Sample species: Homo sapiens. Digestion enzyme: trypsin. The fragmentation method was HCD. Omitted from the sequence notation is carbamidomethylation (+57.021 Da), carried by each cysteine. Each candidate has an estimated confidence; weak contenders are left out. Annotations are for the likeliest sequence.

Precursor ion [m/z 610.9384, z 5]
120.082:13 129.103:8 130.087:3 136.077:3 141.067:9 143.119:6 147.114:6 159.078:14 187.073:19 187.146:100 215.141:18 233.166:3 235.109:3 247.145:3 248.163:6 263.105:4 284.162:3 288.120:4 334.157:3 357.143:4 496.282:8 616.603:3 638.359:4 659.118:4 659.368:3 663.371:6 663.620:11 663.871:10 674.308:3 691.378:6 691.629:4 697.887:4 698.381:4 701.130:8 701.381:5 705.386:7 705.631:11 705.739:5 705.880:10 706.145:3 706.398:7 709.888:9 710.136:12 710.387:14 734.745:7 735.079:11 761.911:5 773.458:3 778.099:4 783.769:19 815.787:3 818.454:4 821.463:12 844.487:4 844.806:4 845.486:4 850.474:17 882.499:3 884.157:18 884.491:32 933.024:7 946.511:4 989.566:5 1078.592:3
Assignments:
147.114: y(1)
248.163: y(2)
496.282: y(4)
697.887: y(12)^2
761.911: y(13)^2
818.454: y(14)^2
882.499: y(15)^2
933.024: y(16)^2
989.566: y(17)^2
705.739: y(18)^3
734.745: y(19)^3
783.769: y(20)^3
821.463: y(21)^3
850.474: y(22)^3
884.157: y(23)^3
215.141: b(2)
129.103: y(1)-H2O
130.087: y(1)-NH3
187.146: a(2)
159.078: int(GE-CO)
187.073: int(GE)
235.109: int(FS)
288.120: int(GET)
120.082: Imm-F
735.079: y(19)^3 iso1
884.491: y(23)^3 iso1
Match: TLGETSLFSHLTKLQILRVGNMDTFTK 99%
PTMs: none
Elemental formula: C136H224N36O41S
Error: +9.4 ppm
Intensity explained: 62%
Protein match: Toll-like receptor 2 (TLR2, O60603)
Taxon: Homo sapiens
Observed mass: 3049.656 Da